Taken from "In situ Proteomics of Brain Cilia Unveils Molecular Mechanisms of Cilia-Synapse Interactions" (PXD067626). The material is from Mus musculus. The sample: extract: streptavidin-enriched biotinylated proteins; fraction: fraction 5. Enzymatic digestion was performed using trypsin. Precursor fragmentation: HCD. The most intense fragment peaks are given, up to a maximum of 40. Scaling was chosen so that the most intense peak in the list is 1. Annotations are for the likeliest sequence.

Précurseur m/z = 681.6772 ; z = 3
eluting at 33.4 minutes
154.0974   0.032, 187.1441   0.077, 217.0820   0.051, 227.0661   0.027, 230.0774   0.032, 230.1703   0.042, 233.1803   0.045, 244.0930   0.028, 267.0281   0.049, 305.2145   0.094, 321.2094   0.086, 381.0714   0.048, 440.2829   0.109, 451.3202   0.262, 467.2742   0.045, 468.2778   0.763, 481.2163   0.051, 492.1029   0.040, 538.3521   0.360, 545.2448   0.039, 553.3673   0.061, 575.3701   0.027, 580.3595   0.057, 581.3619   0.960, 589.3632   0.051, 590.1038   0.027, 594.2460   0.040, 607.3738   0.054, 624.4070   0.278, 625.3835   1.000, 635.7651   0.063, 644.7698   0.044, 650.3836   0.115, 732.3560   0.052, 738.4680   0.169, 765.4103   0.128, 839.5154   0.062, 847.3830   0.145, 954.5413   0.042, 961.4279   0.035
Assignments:
451.3202	y1
538.3521	y2
625.3835	y3
738.4680	y4
839.5154	y5
954.5413	y6
468.2778	b1
581.3619	b2
732.3560	b3
847.3830	b4
961.4279	b5
607.3738	y3-H2O
440.2829	a1
553.3673	a2
217.0820	internal DT
230.0774	internal DN
244.0930	internal QD
267.0281	internal C[+47.9847]D
381.0714	internal C[+47.9847]DN
305.2145	tag ion
Peptide matches:
- [+304.2071]-YIC[+47.9847]DNQDTISSK[+304.2071] [high]
Modifications: a TMTpro tag on the N-terminus, trioxidation on C3 and a TMTpro tag on K12 | Error: -1.3 ppm | Share of listed intensity explained: 77% | From protein: Albumin (ALB, P02769) | Protein positions: 286-297 | Taxon: Bos taurus | Neutral mass: 2042.010 Da | Residues the ladder does not order: none